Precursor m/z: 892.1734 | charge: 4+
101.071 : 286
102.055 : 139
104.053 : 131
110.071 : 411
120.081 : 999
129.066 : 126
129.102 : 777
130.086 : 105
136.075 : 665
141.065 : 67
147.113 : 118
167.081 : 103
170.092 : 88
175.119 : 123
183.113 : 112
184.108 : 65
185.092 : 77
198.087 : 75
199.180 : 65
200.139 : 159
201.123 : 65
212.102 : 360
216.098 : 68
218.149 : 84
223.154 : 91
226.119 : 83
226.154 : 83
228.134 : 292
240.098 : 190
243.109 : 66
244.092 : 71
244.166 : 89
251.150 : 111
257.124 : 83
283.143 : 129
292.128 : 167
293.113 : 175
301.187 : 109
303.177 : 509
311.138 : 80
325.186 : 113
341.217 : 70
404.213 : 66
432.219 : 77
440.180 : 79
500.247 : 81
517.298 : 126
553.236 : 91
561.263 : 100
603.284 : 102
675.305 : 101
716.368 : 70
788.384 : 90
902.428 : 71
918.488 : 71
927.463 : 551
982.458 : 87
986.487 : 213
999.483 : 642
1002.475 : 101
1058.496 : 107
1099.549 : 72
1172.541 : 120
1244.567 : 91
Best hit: AD[Dehydrated]AQQNKFNKDQQSAFYEILNMPNLNEEQR - 30%
Observed mass: 3564.664 Da
Matched peaks:
immonium Q: 101.071
immonium E: 102.055
immonium M: 104.053
immonium F: 120.081
immonium Y: 136.075
a2: 141.065
y1: 175.119
QS-H2O internal: 198.087
LN-CO internal: 200.139
a3: 212.102
QS internal: 216.098
LN internal: 228.134
b3: 240.098
QN internal: 243.109
DQ internal: 244.092
QQ internal: 257.124
FY-CO internal: 283.143
YE internal: 293.113
y2: 303.177
FY internal: 311.138
PNL internal: 325.186
ILN internal: 341.217
y3: 432.219
FYE internal: 440.180
y8(2+): 500.247
y4: 561.263
y5: 675.305
y6: 788.384
y7: 902.428
y8-NH3: 982.458
b26(3+): 1002.475
y10: 1244.567

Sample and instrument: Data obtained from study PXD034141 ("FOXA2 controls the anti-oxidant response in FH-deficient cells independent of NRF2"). Derived from Mus musculus. Sample conditions: strain: Fh1fl/fl cell line; material: cells; genotype: wild type (Fh1 floxed); time: 48 hours culture; extract: RIME immunoprecipitation, on-bead tryptic digest. The protease used was trypsin. Spectra were acquired by HCD fragmentation; the instrument was Q Exactive HF.